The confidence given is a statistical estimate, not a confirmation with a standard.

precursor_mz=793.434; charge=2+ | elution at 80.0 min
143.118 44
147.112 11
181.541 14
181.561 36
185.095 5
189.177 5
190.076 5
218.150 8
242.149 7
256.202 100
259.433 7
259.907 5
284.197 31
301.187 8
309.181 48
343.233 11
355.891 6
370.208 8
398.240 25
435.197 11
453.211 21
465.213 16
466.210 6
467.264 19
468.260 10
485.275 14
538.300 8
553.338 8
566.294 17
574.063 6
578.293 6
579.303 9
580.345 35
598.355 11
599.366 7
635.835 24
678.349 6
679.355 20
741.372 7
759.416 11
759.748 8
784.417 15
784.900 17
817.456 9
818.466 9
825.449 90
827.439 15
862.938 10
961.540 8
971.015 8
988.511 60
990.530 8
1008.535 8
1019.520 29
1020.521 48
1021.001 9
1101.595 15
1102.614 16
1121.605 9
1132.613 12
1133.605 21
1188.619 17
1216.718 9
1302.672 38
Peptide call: [Carbamidomethyl]-LINSLYPEGQAPVK - 70%
Observed mass: 1584.853 Da
Assignments:
143.118 44 a1
147.112 11 y1
181.541 14 ?
181.561 36 ?
185.095 5 ?
189.177 5 ?
190.076 5 ?
218.150 8 ?
242.149 7 ?
256.202 100 a2
259.433 7 ?
259.907 5 ?
284.197 31 b2
301.187 8 ?
309.181 48 ?
343.233 11 y3
355.891 6 ?
370.208 8 ?
398.240 25 b3
435.197 11 ?
453.211 21 ?
465.213 16 ?
466.210 6 ?
467.264 19 b4-H2O
468.260 10 ?
485.275 14 b4
538.300 8 ?
553.338 8 ?
566.294 17 ?
574.063 6 ?
578.293 6 ?
579.303 9 ?
580.345 35 b5-H2O
598.355 11 b5
599.366 7 ?
635.835 24 ?
678.349 6 ?
679.355 20 ?
741.372 7 ?
759.416 11 ?
759.748 8 ?
784.417 15 ?
784.900 17 ?
817.456 9 ?
818.466 9 ?
825.449 90 y8
827.439 15 ?
862.938 10 ?
961.540 8 ?
971.015 8 ?
988.511 60 y9
990.530 8 ?
1008.535 8 ?
1019.520 29 ?
1020.521 48 ?
1021.001 9 ?
1101.595 15 y10
1102.614 16 ?
1121.605 9 ?
1132.613 12 ?
1133.605 21 ?
1188.619 17 y11
1216.718 9 ?
1302.672 38 y12

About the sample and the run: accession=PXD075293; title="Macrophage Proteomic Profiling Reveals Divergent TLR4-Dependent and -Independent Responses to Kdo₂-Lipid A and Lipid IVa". The sample derives from Mus musculus. The digest was prepared with trypsin. The instrument was LTQ Orbitrap Elite, and the fragmentation method was HCD.